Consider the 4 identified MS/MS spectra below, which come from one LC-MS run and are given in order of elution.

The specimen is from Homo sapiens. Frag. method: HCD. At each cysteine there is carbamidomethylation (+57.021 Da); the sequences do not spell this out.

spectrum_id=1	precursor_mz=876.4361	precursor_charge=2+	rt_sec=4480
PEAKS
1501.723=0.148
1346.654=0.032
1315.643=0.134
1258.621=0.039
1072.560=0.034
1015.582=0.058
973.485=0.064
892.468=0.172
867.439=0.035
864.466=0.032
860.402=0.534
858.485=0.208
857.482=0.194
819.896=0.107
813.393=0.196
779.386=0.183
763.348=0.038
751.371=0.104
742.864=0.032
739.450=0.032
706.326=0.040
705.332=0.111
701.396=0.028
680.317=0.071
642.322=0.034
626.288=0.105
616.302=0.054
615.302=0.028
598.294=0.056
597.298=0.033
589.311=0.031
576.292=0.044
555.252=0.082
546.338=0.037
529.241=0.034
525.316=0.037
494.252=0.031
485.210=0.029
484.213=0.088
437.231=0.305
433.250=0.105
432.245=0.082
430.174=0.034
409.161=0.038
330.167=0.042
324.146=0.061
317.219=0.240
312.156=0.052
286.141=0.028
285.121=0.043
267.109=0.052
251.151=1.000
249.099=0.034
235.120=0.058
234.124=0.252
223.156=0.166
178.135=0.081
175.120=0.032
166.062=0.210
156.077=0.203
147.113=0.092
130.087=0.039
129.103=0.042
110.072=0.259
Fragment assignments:
* 156.077 = y1
* 285.121 = y2
* 484.213 = y4
* 555.252 = y5
* 626.288 = y6
* 763.348 = y7
* 860.402 = y8
* 973.485 = y9
* 1072.560 = y10
* 1258.621 = y12
* 1315.643 = y13
* 1501.723 = y14
* 751.371 = y14²⁺
* 819.896 = y15²⁺
* 251.151 = b2
* 437.231 = b3
* 494.252 = b4
* 680.317 = b6
* 779.386 = b7
* 892.468 = b8
* 267.109 = y2-H2O
* 223.156 = a2
* 867.439 = precursor-H2O²⁺
* 235.120 = PH internal
* 286.141 = GEV internal
* 324.146 = HW internal
* 430.174 = WGGE internal
* 576.292 = PHAAAQ internal
* 110.072 = imm H
Proposed peptide: LHWGGEVIPHAAAQEH
Certainty: 99%
Not ruled out: nothing close
Modifications: none
Formula: C79H114N24O22

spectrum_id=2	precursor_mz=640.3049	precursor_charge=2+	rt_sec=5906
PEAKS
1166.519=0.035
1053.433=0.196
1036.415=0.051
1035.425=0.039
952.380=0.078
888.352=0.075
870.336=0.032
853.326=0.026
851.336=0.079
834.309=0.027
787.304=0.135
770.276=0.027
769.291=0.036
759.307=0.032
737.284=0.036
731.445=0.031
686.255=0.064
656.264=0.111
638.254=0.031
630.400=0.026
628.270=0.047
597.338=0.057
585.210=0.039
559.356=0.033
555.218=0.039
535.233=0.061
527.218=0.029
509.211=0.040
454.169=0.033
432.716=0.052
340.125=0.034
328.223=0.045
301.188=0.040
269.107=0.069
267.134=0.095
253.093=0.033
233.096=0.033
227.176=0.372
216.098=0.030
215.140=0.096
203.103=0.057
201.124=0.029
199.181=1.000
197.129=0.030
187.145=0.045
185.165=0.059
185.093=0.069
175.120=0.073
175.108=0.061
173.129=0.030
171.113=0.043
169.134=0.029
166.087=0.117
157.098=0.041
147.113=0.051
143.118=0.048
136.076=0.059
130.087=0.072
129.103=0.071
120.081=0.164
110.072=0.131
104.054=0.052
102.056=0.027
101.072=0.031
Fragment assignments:
* 166.087 = y1
* 267.134 = y2
* 535.233 = y4
* 737.284 = y6
* 851.336 = y7
* 952.380 = y8
* 1053.433 = y9
* 527.218 = y9²⁺
* 1166.519 = y10
* 227.176 = b2
* 328.223 = b3
* 834.309 = y7-NH3
* 1035.425 = y9-H2O
* 1036.415 = y9-NH3
* 432.716 = b8-H2O²⁺
* 199.181 = a2
* 175.108 = TT-CO internal
* 185.093 = TT-H2O internal
* 187.145 = LT-CO internal
* 197.129 = LT-H2O internal
* 203.103 = TT internal
* 215.140 = LT internal
* 216.098 = TN internal
* 233.096 = MT internal
* 253.093 = DH internal
* 269.107 = HM internal
* 340.125 = SDH internal
* 454.169 = NSDH internal
* 104.054 = imm M
* 110.072 = imm H
* 120.081 = imm F
Proposed peptide: LLTTNSDHMTF
Certainty: 99%
Not ruled out: nothing close
Modifications: none
Formula: C55H86N14O19S

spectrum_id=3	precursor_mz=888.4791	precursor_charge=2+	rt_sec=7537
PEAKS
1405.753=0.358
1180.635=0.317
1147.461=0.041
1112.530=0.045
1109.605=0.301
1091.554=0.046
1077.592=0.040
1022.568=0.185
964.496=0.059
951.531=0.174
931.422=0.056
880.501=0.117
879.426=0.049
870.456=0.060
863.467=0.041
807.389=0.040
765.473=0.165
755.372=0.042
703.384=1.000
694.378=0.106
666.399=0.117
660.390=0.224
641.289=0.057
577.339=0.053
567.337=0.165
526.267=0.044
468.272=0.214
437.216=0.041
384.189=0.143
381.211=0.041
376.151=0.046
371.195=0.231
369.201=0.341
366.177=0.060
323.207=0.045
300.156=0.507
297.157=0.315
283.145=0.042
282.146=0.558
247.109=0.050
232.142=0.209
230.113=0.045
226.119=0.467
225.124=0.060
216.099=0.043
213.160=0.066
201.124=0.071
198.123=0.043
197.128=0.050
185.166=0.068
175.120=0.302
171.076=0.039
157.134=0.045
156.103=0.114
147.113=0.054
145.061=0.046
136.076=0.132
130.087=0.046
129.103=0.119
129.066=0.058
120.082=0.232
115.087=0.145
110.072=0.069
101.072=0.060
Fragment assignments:
* 175.120 = y1
* 232.142 = y2
* 369.201 = y3
* 468.272 = y4
* 567.337 = y5
* 666.399 = y6
* 765.473 = y7
* 880.501 = y8
* 951.531 = y9
* 1022.568 = y10
* 1109.605 = y11
* 1180.635 = y12
* 1405.753 = y14
* 703.384 = y14²⁺
* 156.103 = b1
* 300.156 = b3
* 371.195 = b4
* 863.467 = y8-NH3
* 694.378 = y14-H2O²⁺
* 225.124 = b2-H2O
* 282.146 = b3-H2O
* 807.389 = b9-H2O
* 879.426 = b10-NH3
* 129.066 = GA internal
* 145.061 = SG internal
* 198.123 = PQ-CO internal
* 216.099 = SGA internal
* 226.119 = PQ internal
* 230.113 = ASA internal
* 297.157 = APQ internal
* 384.189 = PQAS internal
* 101.072 = imm Q
* 110.072 = imm H
Proposed peptide: [+42.0106]-LSGAPQASAADVVVVHGR
Certainty: 99%
Not ruled out: nothing close
Modifications: acetylation on the N-terminus
Formula: C76H126N24O25

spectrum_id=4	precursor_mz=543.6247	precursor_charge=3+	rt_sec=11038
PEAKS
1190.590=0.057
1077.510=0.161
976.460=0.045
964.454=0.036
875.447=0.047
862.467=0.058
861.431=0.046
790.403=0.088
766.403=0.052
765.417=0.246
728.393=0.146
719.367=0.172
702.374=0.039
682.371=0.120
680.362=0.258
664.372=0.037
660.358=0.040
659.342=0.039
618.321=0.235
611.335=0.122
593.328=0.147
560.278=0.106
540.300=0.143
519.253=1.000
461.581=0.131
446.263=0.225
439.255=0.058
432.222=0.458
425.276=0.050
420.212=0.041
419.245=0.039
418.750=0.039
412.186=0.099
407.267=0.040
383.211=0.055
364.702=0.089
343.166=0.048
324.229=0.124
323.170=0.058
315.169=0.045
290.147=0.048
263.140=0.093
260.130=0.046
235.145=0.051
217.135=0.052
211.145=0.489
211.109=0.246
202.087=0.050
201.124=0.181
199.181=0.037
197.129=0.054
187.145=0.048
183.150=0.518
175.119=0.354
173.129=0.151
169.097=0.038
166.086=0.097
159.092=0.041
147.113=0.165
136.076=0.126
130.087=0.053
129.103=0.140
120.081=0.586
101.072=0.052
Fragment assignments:
* 175.119 = y1
* 432.222 = y4
* 519.253 = y5
* 260.130 = y5²⁺
* 618.321 = y6
* 719.367 = y7
* 790.403 = y8
* 861.431 = y9
* 976.460 = y10
* 1077.510 = y11
* 1190.590 = y12
* 439.255 = b4
* 211.109 = b2-H2O
* 201.124 = a2
* 324.229 = PLL internal
* 425.276 = PLLT internal
* 540.300 = PLLTD internal
* 611.335 = PLLTDA internal
Proposed peptide: [+42.0106]-SVPLLTDAATVSGAER
Certainty: 99%
Not ruled out: nothing close
Modifications: acetylation on the N-terminus
Formula: C69H117N19O26